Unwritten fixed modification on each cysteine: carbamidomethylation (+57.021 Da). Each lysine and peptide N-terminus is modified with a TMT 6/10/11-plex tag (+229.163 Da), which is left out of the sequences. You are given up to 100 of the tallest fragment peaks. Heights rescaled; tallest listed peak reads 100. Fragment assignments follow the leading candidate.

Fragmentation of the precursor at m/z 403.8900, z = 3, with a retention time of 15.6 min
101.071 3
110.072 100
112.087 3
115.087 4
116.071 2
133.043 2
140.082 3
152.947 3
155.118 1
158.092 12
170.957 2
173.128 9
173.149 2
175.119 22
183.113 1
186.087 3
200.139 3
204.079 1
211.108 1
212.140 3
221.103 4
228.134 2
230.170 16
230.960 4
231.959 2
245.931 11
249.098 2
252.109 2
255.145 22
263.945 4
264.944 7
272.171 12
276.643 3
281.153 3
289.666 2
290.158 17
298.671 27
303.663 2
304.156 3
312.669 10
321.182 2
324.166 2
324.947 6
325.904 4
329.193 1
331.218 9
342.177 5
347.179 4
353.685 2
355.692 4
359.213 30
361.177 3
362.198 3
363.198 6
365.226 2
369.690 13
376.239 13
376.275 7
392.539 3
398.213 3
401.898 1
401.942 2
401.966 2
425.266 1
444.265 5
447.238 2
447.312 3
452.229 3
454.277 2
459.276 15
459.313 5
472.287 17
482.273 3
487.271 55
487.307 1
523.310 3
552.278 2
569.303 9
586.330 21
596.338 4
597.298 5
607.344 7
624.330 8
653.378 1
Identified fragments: 175.119 = y1+ +R, 272.171 = y2+ +P, 472.287 = y4+ +LS, 586.330 = y5+ +N, 362.198 = y6++ +H, 359.213 = b1+ +E, 487.271 = b2+ +Q, 624.330 = b3+ +H, 312.669 = b3++, 369.690 = b4++ +N, 158.092 = y1-NH3+, 255.145 = y2-NH3+, 342.177 = y3-NH3+, 454.277 = y4-H2O+, 228.134 = y4-NH3++, 569.303 = y5-NH3+, 353.685 = y6-NH3++, 303.663 = b3-H2O++, 304.156 = b3-NH3++, 361.177 = b4-NH3++, 331.218 = a1+, 459.276 = a2+, 596.338 = a3+, 398.213 = parent-NH3+++, 252.109 = internal HN, 101.071 = imm. Q, 110.072 = imm. H, 112.087 = imm. R-NH3, 230.170 = tag ion
ID: EQHNLSPR, probability 99%
Modified residues: only the fixed ones | Elemental formula: C48[13C]4H85N16[15N]O16 | Monoisotopic mass: 1208.6465 Da | Precursor mass error: +1.4 ppm | Bond coverage: 6 of 7 | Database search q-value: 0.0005 | Protein: Sulfate transporter (Slc26a2, O70531) | Protein's organism: Rattus norvegicus | Residues the ladder does not order: L5-S6

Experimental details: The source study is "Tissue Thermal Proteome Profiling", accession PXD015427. The analysed material came from Rattus norvegicus. Protein digestion was performed with trypsin. Instrument: Q Exactive, HCD.